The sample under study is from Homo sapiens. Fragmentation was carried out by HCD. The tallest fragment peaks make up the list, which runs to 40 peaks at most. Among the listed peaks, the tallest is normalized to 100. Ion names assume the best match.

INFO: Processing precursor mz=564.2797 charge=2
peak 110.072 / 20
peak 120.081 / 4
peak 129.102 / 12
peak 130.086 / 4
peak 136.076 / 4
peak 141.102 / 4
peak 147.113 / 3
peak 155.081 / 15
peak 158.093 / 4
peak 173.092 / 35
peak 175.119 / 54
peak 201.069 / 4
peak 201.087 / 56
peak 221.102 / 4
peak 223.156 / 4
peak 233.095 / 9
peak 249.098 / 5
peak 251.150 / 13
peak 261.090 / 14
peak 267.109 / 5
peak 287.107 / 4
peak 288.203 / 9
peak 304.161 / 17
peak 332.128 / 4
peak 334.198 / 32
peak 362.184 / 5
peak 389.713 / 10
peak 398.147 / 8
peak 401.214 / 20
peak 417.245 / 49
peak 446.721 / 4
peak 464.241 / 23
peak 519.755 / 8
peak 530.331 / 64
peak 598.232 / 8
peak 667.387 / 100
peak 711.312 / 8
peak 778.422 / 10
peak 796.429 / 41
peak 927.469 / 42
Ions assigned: y1 175.119, y2 304.161, y3 417.245, y4 530.331, y5 667.387, y5^2 334.198, y6 796.429, y7 927.469, y7^2 464.241, b2 201.087, b3 332.128, b5 598.232, b6 711.312, y1-NH3 158.093, y6-H2O 778.422, y6-H2O^2 389.713, y8-H2O^2 519.755, a2 173.092, internal-HL-CO 223.156, internal-EM-CO 233.095, internal-EH-H2O 249.098, internal-HL 251.150, internal-EM 261.090, internal-EH 267.109, internal-MEH 398.147, immonium H 110.072
Matches:
1. AEMEHLLER (prob. 0.99)
PTMs: none; Formula: C47H78N14O16S; Monoisotopic mass: 1126.5441 Da; Share of listed intensity explained: 87%; Residues the ladder does not order: A1-E2